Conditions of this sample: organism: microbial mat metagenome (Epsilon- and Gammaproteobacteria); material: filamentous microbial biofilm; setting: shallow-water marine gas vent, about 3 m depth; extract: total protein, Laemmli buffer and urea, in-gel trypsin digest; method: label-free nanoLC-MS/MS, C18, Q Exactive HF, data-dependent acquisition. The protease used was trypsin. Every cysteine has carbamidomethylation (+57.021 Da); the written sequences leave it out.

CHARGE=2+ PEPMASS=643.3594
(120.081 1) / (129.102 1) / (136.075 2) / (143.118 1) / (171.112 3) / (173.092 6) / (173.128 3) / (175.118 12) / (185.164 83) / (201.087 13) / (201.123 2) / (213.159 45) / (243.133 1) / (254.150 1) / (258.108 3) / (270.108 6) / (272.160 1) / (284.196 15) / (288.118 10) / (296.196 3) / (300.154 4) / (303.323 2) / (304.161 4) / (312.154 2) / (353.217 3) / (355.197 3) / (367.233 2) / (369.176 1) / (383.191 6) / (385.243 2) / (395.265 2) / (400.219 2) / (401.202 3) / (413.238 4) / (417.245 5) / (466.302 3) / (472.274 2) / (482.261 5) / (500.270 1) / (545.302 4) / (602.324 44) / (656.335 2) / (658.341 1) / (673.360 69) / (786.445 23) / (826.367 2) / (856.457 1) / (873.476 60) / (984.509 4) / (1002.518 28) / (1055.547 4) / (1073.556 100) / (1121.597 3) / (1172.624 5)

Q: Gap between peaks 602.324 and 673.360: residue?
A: It works out to 71.036, which fits alanine (A) (residue mass 71.037).

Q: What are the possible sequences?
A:
* LVAESIAGQLER | confident, 99%

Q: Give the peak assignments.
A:
mz,ion
143.118,internal-VA-CO
171.112,internal-VA
173.092,internal-AE-CO
173.128,internal-SI-CO
175.118,y1
185.164,a2
201.087,internal-AE
201.123,internal-SI
213.159,b2
243.133,internal-LE
254.150,internal-SIA-H2O
270.108,internal-AES-H2O
272.160,internal-SIA
284.196,b3
288.118,internal-AES
300.154,internal-VAE
304.161,y2
385.243,a4
400.219,y3-NH3
401.202,internal-AESI
413.238,b4
417.245,y3
472.274,a5
482.261,b5-H2O
500.270,b5
545.302,y4
602.324,y5
656.335,y6-NH3
673.360,y6
786.445,y7
856.457,y8-NH3
873.476,y8
984.509,y9-H2O
1002.518,y9
1055.547,y10-H2O
1073.556,y10
1172.624,y11

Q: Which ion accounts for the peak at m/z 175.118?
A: Peak m/z 175.118 -> y1: the last residue (R), charge 1+.